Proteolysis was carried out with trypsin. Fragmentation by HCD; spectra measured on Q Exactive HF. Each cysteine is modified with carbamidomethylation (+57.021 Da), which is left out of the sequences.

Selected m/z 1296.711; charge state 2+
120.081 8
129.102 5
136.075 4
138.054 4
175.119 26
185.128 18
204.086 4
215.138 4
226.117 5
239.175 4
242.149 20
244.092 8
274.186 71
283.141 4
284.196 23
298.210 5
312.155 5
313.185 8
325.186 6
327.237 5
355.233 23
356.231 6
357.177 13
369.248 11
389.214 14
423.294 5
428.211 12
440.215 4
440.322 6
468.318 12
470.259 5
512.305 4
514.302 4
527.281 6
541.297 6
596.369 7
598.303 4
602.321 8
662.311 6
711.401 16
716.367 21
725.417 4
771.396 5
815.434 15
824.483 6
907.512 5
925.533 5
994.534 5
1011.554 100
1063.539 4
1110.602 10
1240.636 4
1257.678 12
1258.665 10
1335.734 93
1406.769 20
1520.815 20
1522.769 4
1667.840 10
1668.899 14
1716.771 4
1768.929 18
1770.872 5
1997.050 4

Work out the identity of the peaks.
175.119 [y1] | 274.186 [y2] | 389.214 [y3] | 602.321 [y5] | 716.367 [y6] | 815.434 [y7] | 1011.554 [y9] | 1335.734 [y12] | 1406.769 [y13] | 1520.815 [y14] | 1768.929 [y16] | 1997.050 [y18] | 185.128 [b2] | 284.196 [b3] | 355.233 [b4] | 468.318 [b5] | 596.369 [b6] | 711.401 [b7] | 824.483 [b8] | 925.533 [b9] | 1257.678 [b12] | 994.534 [y9-NH3] | 327.237 [a4] | 440.322 [a5] | 215.138 [internal IT] | 226.117 [internal PQ] | 242.149 [internal LQ] | 244.092 [internal QD] | 283.141 [internal NAP] | 313.185 [internal ALQ] | 325.186 [internal PQV] | 357.177 [internal LQD] | 428.211 [internal ALQD] | 470.259 [internal LQDI] | 120.081 [immonium F]

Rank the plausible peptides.
LAVALQDITFNAPQVPVVNNVDVR, probability 0.99

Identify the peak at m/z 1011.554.
The peak at m/z 1011.554 is assigned to y9, which represents the last 9 residues (PVVNNVDVR), charge 1+.

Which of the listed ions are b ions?
b2, b3, b4, b5, b6, b7, b8, b9 and b12.

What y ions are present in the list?
y1, y2, y3, y5, y6, y7, y9, y12, y13, y14, y16 and y18.